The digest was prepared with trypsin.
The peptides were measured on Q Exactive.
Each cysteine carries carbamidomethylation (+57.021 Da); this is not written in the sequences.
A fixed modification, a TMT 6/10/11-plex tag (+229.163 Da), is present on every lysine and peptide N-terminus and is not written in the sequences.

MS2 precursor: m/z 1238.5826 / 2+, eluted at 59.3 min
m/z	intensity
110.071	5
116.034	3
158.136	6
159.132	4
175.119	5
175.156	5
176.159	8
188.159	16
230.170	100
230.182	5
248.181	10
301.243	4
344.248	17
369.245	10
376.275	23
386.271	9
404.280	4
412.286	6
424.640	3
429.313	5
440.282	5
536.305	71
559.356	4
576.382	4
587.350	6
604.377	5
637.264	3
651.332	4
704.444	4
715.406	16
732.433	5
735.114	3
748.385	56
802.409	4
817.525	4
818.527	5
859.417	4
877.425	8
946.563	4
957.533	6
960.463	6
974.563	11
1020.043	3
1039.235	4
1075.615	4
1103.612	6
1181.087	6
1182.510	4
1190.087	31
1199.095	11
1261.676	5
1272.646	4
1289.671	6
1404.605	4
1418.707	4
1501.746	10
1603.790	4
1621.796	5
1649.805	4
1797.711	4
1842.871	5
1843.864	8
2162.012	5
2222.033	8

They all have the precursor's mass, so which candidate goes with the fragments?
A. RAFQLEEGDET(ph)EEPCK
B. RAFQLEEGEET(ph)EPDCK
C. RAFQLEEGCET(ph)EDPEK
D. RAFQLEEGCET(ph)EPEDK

B fits best.

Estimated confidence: firm
Annotated peaks:
230.170 → intact tag
376.275 → y_1
386.271 → b_1
429.313 → a_2
440.282 → b_2-NH3
536.305 → y_2
576.382 → a_3
587.350 → b_3-NH3
604.377 → b_3
651.332 → y_3
704.444 → a_4
715.406 → b_4-NH3
732.433 → b_4
748.385 → y_4
859.417 → y_5-H2O
877.425 → y_5
946.563 → a_6
957.533 → b_6-NH3
960.463 → y_6-H3PO4
974.563 → b_6
1075.615 → a_7
1103.612 → b_7
1261.676 → a_9
1272.646 → b_9-NH3
1289.671 → b_9
1404.605 → y_10-H3PO4
1418.707 → b_10
1501.746 → b_11-H3PO4
1842.871 → b_14-H3PO4
1843.864 → b_14-H3PO4+i